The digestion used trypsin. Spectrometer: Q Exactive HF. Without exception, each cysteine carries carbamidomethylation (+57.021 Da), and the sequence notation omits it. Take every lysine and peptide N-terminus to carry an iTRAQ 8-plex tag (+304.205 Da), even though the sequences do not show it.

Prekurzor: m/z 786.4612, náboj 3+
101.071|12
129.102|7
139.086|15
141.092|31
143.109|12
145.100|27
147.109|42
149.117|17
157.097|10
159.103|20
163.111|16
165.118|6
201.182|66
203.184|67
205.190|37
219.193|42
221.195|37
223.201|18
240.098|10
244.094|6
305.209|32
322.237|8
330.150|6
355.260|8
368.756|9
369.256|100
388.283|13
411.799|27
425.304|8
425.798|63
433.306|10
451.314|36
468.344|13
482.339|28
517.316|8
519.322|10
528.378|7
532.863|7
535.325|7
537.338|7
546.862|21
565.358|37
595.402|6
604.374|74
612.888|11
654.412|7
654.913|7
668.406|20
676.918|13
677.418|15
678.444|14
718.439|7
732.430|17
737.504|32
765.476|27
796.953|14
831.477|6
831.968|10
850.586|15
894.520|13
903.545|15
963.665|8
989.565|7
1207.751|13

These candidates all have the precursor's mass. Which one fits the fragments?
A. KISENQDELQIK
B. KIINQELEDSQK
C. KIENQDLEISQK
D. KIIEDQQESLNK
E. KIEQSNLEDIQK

Candidate D: KIIEDQQESLNK. Matched b and y ion counts: 5 for A, 7 for B, 5 for C, 17 for D and 5 for E.

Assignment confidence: 99%
Peak labels: b1(2+) = 369.26, b5(2+) = 604.37, b2(2+) = 425.80, y2 = 565.36, y1 = 451.31, whole tag = 305.21, b1 = 737.50, b3(2+) = 482.34, y4 = 765.48, b4(2+) = 546.86, b6(2+) = 668.41, b7(2+) = 732.43, b2 = 850.59, b8(2+) = 796.95, y3 = 678.44, y5 = 894.52, b5 = 1207.75, Q immonium = 101.07, y1-H2O = 433.31, b9-NH3(2+) = 831.97, b3 = 963.67, b9-H2O(2+) = 831.48